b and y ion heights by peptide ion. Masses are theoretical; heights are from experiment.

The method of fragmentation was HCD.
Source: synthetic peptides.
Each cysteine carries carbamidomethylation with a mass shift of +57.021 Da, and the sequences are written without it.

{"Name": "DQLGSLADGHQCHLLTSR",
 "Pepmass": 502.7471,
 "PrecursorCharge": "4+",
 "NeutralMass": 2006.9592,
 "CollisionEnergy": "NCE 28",
 "mz_values": [175.119, 244.093, 262.151, 357.177, 363.199, 363.716, 403.537, 441.879, 443.732, 465.558, 476.283, 503.253, 507.761, 532.263, 551.271, 576.291, 588.965, 589.367, 604.801, 614.314, 662.315, 697.833, 726.426, 754.375, 797.891, 826.402, 886.456, 1014.515],
 "intensity_values": [6, 84, 2, 6, 14, 3, 9, 8, 3, 26, 26, 70, 5, 21, 88, 10, 33, 5, 41, 1, 63, 100, 5, 21, 16, 30, 6, 7],
 "label": ["y1+", "b2+", "y2+", "b3+", "y3+", "y6++", "y10+++", "y11+++", "y7++", "y12+++", "y4+", "y13+++", "y8++", "y14+++", "y15+++", "y9++", "y16+++", "y5+", "y10++", "b6+", "y11++", "y12++", "y6+", "y13++", "y14++", "y15++", "y7+", "y8+"]}

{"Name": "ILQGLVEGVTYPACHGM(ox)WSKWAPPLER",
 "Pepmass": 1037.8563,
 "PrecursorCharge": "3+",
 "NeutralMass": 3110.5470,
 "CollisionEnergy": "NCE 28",
 "mz_values": [175.119, 227.175, 355.234, 412.255, 525.340, 611.351, 624.408, 682.388, 753.451, 810.472, 868.468, 885.914, 909.540, 969.959, 1051.490, 1102.014, 1151.548, 1180.059, 1244.580, 1269.674, 1294.115, 1348.162, 1350.657, 1473.731],
 "intensity_values": [24, 23, 21, 49, 35, 100, 11, 37, 11, 8, 32, 11, 7, 93, 26, 57, 20, 52, 85, 16, 67, 14, 13, 14],
 "label": ["y1+", "b2+", "b3+", "b4+", "b5+", "y5+", "b6+", "y6+", "b7+", "b8+", "y7+", "y14++", "b9+", "y16++", "y17++", "y18++", "y19++", "y20++", "y21++", "y10+", "y22++", "b24++", "y23++", "y12+"]}

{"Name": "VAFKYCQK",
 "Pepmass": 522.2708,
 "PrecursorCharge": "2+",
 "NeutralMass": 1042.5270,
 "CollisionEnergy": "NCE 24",
 "mz_values": [147.113, 171.113, 275.171, 318.181, 363.684, 435.202, 437.218, 446.276, 472.737, 598.265, 609.340, 726.360, 769.370, 873.429, 897.429, 944.466],
 "intensity_values": [12, 29, 2, 6, 4, 8, 100, 2, 67, 45, 3, 37, 2, 57, 8, 13],
 "label": ["y1+", "b2+", "y2+", "b3+", "y5++", "y3+", "y6++", "b4+", "y7++", "y4+", "b5+", "y5+", "b6+", "y6+", "b7+", "y7+"]}

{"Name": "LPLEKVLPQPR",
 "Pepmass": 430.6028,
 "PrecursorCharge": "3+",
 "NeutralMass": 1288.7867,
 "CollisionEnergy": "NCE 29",
 "mz_values": [175.119, 211.144, 249.145, 272.172, 305.687, 340.721, 397.263, 400.230, 419.269, 453.271, 483.790, 497.283, 540.332, 581.366, 588.859, 610.367, 680.434, 709.436, 793.518, 837.531, 966.573],
 "intensity_values": [8, 21, 39, 16, 2, 17, 5, 8, 13, 3, 14, 100, 38, 4, 94, 26, 17, 19, 3, 10, 6],
 "label": ["y1+", "b2+", "y4++", "y2+", "y5++", "b6++", "b7++", "y3+", "y7++", "b4+", "y8++", "y4+", "y9++", "b5+", "y10++", "y5+", "b6+", "y6+", "b7+", "y7+", "y8+"]}

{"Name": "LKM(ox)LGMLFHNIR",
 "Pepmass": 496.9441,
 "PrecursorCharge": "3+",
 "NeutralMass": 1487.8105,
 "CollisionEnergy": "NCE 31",
 "mz_values": [175.119, 195.114, 242.186, 270.156, 288.203, 343.690, 345.688, 389.222, 400.232, 402.246, 465.753, 494.263, 539.305, 544.293, 550.805, 559.327, 601.315, 624.323, 686.373, 688.370, 690.368, 799.457, 930.498, 950.520, 987.519, 1100.603],
 "intensity_values": [30, 2, 37, 43, 12, 21, 2, 12, 14, 55, 9, 56, 100, 3, 46, 4, 2, 74, 83, 22, 18, 42, 13, 3, 46, 9],
 "label": ["y1+", "b3++", "b2+", "y4++", "y2+", "y5++", "b6++", "b3+", "y6++", "y3+", "y7++", "y8++", "y4+", "b9++", "y9++", "b5+", "b10++", "y10++", "y5+", "y11++", "b6+", "y6+", "y7+", "b8+", "y8+", "y9+"]}

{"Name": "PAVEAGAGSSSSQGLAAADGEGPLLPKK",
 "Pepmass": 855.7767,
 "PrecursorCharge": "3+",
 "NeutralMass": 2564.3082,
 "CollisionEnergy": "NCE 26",
 "mz_values": [147.113, 169.097, 268.166, 275.208, 372.261, 376.755, 397.208, 468.245, 469.787, 485.345, 525.267, 527.301, 562.819, 596.304, 598.338, 653.325, 695.481, 740.357, 752.503, 827.389, 938.567, 985.513, 1049.542, 1053.594, 1085.061, 1124.631, 1186.533, 1195.668, 1199.116, 1370.655, 1627.756],
 "intensity_values": [8, 41, 29, 4, 100, 4, 28, 60, 16, 15, 4, 6, 3, 20, 16, 4, 8, 4, 21, 5, 34, 26, 76, 29, 9, 37, 5, 41, 23, 6, 4],
 "label": ["y1+", "b2+", "b3+", "y2+", "y3+", "y7++", "b4+", "b5+", "y9++", "y4+", "b6+", "y10++", "y11++", "b7+", "y12++", "b8+", "y6+", "b9+", "y7+", "b10+", "y9+", "y21++", "y23++", "y10+", "y24++", "y11+", "b14+", "y12+", "y26++", "b16+", "b19+"]}

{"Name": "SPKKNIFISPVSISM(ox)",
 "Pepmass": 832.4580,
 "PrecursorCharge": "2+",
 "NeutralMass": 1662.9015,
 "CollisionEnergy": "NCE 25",
 "mz_values": [166.053, 185.092, 253.085, 313.187, 366.169, 441.282, 453.201, 508.300, 552.270, 555.325, 556.827, 606.361, 649.323, 649.877, 668.409, 706.419, 736.355, 740.416, 749.935, 815.477, 849.439, 928.561, 996.507, 1015.594, 1211.715, 1298.747, 1351.729, 1411.831, 1498.863],
 "intensity_values": [25, 4, 100, 8, 16, 6, 33, 3, 2, 7, 2, 10, 53, 26, 32, 34, 61, 13, 33, 17, 7, 67, 11, 41, 27, 8, 2, 17, 4],
 "label": ["y1+", "b2+", "y2+", "b3+", "y3+", "b4+", "y4+", "b9++", "y5+", "b5+", "b10++", "b11++", "y6+", "b12++", "b6+", "b13++", "y7+", "y13++", "b14++", "b7+", "y8+", "b8+", "y9+", "b9+", "b11+", "b12+", "y12+", "b13+", "b14+"]}

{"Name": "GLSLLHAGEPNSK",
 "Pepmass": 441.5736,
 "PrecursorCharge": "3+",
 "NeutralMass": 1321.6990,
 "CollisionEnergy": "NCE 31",
 "mz_values": [147.113, 171.113, 223.124, 234.145, 258.145, 348.188, 420.204, 445.241, 476.746, 533.288, 574.283, 576.804, 631.305, 702.342, 839.401, 952.485],
 "intensity_values": [10, 26, 1, 11, 4, 2, 75, 37, 33, 9, 2, 100, 29, 46, 24, 5],
 "label": ["y1+", "b2+", "y4++", "y2+", "b3+", "y3+", "y8++", "y4+", "y9++", "y10++", "y5+", "y11++", "y6+", "y7+", "y8+", "y9+"]}